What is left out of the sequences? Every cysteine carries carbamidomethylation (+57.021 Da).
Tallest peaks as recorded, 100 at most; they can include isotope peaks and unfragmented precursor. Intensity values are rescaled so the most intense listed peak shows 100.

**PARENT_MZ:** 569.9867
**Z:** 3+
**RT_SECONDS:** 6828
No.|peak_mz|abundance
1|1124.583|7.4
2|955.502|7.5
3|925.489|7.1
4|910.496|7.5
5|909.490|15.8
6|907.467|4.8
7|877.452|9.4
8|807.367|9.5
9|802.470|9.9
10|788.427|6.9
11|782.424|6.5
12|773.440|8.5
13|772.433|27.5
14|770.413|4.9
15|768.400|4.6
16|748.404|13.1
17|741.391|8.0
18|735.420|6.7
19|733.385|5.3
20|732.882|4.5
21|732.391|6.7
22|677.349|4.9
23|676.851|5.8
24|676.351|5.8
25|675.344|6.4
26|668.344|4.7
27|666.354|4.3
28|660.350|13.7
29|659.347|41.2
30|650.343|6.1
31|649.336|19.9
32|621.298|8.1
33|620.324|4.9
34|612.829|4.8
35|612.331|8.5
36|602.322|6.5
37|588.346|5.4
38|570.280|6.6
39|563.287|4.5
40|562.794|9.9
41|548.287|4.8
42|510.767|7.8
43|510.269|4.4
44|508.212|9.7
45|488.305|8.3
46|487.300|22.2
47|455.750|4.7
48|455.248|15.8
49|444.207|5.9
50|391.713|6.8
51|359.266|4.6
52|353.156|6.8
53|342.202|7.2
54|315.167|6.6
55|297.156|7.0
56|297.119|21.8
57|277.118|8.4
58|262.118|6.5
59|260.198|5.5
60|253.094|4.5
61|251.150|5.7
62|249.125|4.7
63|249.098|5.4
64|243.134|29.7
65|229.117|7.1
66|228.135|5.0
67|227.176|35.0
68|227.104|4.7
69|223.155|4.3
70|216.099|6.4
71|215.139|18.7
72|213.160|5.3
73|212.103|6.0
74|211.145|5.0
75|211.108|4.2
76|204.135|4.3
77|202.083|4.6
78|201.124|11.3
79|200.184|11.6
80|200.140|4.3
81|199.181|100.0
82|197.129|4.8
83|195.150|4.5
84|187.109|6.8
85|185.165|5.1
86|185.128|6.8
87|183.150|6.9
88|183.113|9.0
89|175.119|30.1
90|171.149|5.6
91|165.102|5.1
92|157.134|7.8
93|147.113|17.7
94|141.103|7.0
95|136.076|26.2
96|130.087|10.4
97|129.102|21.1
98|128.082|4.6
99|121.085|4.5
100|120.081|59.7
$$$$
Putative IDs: no reliable match

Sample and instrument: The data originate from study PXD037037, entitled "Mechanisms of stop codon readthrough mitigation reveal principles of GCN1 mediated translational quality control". Organisms in this study: Caenorhabditis elegans and Homo sapiens. Digestion of the proteins employed trypsin. MS instrument: Q Exactive HF | fragmentation: HCD.